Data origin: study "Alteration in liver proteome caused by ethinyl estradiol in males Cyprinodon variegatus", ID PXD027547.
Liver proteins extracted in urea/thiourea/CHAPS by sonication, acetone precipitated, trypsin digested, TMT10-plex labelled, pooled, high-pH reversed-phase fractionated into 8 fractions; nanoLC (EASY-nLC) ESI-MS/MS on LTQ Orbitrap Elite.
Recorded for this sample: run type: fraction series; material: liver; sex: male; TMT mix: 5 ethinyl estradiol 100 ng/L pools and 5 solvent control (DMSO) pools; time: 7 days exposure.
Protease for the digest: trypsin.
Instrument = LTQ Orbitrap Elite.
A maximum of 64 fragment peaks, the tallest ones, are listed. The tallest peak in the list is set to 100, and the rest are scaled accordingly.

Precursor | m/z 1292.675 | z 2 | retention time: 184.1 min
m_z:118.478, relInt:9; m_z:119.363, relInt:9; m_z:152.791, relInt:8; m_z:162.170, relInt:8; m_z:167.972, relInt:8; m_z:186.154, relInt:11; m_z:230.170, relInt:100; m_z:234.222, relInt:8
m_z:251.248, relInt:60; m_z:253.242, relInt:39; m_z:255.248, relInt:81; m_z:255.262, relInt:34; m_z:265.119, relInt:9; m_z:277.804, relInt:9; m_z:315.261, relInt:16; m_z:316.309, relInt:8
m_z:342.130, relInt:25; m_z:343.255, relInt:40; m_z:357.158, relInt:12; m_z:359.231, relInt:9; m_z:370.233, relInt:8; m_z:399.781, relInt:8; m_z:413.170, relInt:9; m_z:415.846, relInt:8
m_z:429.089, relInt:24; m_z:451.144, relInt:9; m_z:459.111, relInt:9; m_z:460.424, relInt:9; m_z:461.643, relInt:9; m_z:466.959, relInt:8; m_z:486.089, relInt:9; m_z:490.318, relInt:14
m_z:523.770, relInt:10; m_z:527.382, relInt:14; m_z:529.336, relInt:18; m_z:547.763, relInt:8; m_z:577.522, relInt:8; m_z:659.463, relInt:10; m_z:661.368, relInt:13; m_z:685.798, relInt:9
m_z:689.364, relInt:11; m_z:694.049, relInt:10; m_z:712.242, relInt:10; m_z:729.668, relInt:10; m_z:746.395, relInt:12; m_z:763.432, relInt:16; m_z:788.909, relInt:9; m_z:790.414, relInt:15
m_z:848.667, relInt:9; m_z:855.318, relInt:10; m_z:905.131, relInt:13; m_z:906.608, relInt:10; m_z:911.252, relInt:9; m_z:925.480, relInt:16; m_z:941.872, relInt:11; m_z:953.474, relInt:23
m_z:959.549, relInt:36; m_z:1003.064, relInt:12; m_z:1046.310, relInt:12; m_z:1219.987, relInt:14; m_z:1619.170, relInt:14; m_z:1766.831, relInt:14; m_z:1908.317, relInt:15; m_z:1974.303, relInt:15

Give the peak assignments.
m/z 490.318: y2
m/z 763.432: y4
m/z 959.549: y6
m/z 343.255: b1
m/z 529.336: b2
m/z 689.364: b3
m/z 790.414: b4
m/z 953.474: b5
m/z 315.261: a1
m/z 661.368: a3
m/z 925.480: a5
m/z 342.130: internal-PED
m/z 357.158: internal-PVC[Carbamidomethyl]
m/z 413.170: internal-APED
m/z 230.170: cleaved tag

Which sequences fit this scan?
[TMT6plex]-LWC[Carbamidomethyl]TYFAPEDIPVC[Carbamidomethyl]LNK[TMT6plex]
Probability: 0.99

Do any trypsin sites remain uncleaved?
Count: 0.

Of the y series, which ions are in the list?
y2, y4 and y6.

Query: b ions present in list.
b1, b2, b3, b4 and b5.